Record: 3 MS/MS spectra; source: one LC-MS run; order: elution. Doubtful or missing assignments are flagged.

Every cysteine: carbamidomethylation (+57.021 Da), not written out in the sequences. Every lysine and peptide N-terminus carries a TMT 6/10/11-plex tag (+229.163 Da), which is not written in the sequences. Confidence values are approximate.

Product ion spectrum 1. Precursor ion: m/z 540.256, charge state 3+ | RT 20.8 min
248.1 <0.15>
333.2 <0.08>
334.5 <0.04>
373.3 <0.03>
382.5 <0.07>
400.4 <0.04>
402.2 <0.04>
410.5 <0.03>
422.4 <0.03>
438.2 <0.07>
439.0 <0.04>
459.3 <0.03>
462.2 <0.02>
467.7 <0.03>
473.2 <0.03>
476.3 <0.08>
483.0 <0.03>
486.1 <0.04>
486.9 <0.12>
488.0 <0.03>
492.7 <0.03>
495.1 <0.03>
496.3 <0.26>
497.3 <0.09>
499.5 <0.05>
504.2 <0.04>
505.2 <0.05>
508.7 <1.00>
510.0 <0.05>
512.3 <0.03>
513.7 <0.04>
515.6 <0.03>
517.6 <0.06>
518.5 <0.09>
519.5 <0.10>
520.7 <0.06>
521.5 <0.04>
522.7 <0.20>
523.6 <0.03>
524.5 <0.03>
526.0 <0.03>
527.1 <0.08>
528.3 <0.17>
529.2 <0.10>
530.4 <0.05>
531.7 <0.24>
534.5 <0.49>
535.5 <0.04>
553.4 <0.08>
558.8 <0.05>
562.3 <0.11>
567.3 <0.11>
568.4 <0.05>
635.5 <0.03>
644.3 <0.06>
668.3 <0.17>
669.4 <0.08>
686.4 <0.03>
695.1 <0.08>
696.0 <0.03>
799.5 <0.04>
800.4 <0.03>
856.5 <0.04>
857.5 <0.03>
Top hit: CASQSGMTAYGTR
Posterior probability: 0.80
Peak identities: 534.5 [precursor-H2O^3+] | 496.3 [y(4)] | 668.3 [y(6)] | 562.3 [b(9)^2+] | 567.3 [y(5)] | 497.3 [y(4) isotope] | 553.4 [b(9)-H2O^2+] | 527.1 [b(8)^2+ or y(10)-H2O^2+] | 333.2 [y(3)] | 669.4 [y(6) isotope] | 568.4 [y(5) isotope] | 856.5 [y(8)] | 799.5 [y(7)] | 800.4 [y(7) isotope]

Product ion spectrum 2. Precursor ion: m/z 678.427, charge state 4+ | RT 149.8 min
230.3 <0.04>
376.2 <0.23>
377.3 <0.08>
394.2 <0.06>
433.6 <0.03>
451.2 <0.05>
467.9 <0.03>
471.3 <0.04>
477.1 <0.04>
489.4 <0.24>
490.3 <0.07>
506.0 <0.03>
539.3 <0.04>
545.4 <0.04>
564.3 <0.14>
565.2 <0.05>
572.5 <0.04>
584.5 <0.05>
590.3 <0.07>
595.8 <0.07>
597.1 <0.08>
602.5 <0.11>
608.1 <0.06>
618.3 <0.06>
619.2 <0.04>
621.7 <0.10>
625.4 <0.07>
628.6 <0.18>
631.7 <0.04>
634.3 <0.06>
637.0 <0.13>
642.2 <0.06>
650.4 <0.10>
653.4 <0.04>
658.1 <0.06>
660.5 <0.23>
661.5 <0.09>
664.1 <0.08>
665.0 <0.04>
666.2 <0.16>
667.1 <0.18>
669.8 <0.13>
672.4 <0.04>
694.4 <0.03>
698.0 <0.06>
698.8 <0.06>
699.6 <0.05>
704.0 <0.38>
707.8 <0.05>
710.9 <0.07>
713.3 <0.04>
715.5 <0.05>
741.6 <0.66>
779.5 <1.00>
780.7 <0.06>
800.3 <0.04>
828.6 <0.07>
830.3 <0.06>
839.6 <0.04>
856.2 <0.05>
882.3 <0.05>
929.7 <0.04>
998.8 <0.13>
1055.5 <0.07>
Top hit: VFVANPNKTQPILDILLK
Posterior probability: 0.90
Bond coverage: 5 of 17
Protein match: Calcium-binding protein 39 (CAB39, Q9Y376)
Peak identities: 779.5 [b(10)^2+] | 489.4 [y(2)] | 376.2 [y(1)] | 998.8 [b(14)^2+] | 602.5 [y(3)] | 377.3 [y(1) isotope] | 490.3 [y(2) isotope] | 584.5 [y(3)-H2O] | 839.6 [b(6)-H2O] | 471.3 [y(2)-H2O]

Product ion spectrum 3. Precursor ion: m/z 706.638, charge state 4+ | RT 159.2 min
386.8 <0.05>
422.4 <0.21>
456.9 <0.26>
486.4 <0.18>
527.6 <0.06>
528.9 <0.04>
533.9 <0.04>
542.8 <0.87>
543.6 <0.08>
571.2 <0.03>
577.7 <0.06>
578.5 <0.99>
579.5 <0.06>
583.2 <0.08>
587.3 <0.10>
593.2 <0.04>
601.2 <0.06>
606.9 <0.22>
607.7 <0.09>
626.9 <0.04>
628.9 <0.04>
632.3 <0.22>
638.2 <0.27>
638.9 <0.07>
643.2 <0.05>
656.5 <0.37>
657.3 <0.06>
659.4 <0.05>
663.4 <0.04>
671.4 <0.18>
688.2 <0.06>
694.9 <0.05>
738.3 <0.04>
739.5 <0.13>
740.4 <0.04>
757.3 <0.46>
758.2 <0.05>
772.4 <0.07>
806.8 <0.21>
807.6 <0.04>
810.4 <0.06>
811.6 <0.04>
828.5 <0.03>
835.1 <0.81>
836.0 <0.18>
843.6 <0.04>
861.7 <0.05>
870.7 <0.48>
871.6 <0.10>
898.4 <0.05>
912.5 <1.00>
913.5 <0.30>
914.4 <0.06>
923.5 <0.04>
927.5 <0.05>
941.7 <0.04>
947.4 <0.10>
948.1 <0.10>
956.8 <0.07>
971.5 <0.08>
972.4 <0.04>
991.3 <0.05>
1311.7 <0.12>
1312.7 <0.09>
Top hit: GGGEELAQLAGVPFLGSVPLDPALMR
Posterior probability: 0.90
Bond coverage: 9 of 25
Protein match: Cytosolic Fe-S cluster assembly factor NUBP2 (NUBP2, Q9Y5Y2)
Peak identities: 912.5 [y(8)] | 578.5 [y(11)^2+ or b(10)^2+] | 542.8 [b(9)^2+] | 835.1 [y(16)^2+ or b(15)^2+] | 870.7 [y(17)^2+] | 757.3 [y(14)^2+] | 656.5 [b(12)^2+] | 913.5 [y(8) isotope] | 456.9 [y(8)^2+] | 606.9 [b(11)^2+] | 806.8 [y(15)^2+] | 422.4 [b(7)^2+] | 486.4 [b(8)^2+] | 1311.7 [b(12)] | 587.3 [y(5)] | 947.4 [b(18)-H2O^2+] | 1312.7 [b(12) isotope] | 971.5 [b(8)] | 772.4 [b(6)] | 659.4 [b(5)] | 843.6 [b(7)] | 972.4 [b(8) isotope]

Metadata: The specimen is from Homo sapiens. Experimental condition: fraction: 17. Proteolysis: trypsin. The spectra come from Orbitrap Fusion Lumos, and fragmentation was by CID. The fragment scans are low resolution (about ±0.5 m/z).